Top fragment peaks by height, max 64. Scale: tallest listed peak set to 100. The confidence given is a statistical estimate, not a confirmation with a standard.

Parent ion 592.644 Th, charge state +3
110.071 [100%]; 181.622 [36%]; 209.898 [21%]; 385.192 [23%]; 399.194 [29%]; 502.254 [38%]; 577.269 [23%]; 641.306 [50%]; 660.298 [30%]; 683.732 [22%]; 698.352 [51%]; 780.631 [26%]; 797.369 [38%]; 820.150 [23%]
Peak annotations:
b6	660.298
b7	797.369
b7++	399.194
b10++	577.269
b11++	641.306
Imm-H	110.071
Peptide matches:
1. GRPGYEHLNEQLHIL, probability 75%
Precursor neutral mass: 1774.910 Da

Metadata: The sample was taken from Arabidopsis thaliana. The sample: genotype: DCS2 overexpression (YFP tag); treatment: immunoprecipitation bait DCS2 (YFP tag). Peptides were generated by digestion with trypsin. Mass spectrometer Orbitrap Fusion, fragmentation HCD.